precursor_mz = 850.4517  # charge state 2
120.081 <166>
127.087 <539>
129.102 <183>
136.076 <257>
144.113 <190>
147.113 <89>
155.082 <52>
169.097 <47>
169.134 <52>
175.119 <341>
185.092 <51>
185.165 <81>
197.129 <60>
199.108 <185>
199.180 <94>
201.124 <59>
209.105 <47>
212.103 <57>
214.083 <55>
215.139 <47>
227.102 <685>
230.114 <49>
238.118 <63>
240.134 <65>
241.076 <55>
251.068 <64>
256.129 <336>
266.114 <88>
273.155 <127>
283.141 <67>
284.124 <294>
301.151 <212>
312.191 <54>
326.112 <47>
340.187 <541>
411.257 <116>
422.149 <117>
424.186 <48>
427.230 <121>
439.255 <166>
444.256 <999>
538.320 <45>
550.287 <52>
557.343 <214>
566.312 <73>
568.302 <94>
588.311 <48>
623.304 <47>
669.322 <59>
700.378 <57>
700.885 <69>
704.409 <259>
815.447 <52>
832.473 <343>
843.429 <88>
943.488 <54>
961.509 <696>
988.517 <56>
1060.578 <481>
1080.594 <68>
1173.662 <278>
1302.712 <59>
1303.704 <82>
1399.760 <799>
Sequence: K[Carbamyl]EPELVEQFIPATR
Reliability: more likely than not
Other candidates: [Carbamyl]-KEPELVEQFIPATR, less likely
Organism: Salpingoeca rosetta | Neutral mass: 1698.889 Da
Assignments for the leading candidate:
* 120.081 = F immonium
* 144.113 = a1
* 169.097 = int(PA)
* 175.119 = y1
* 199.108 = int(EP-CO)
* 227.102 = int(EP)
* 273.155 = a2
* 283.141 = b2-H2O
* 284.124 = b2-NH3
* 301.151 = b2
* 340.187 = int(PEL)
* 427.230 = y4-NH3
* 439.255 = int(PELV)
* 444.256 = y4
* 557.343 = y5
* 568.302 = int(PELVE)
* 623.304 = b5-NH3
* 700.378 = y12++
* 700.885 = y12++ isotope
* 704.409 = y6
* 815.447 = y7-NH3
* 832.473 = y7
* 961.509 = y8
* 1060.578 = y9
* 1173.662 = y10
* 1302.712 = y11
* 1303.704 = y11 isotope
* 1399.760 = y12

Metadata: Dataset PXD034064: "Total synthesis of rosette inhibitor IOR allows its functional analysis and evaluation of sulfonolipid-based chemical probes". Digestion was done with trypsin.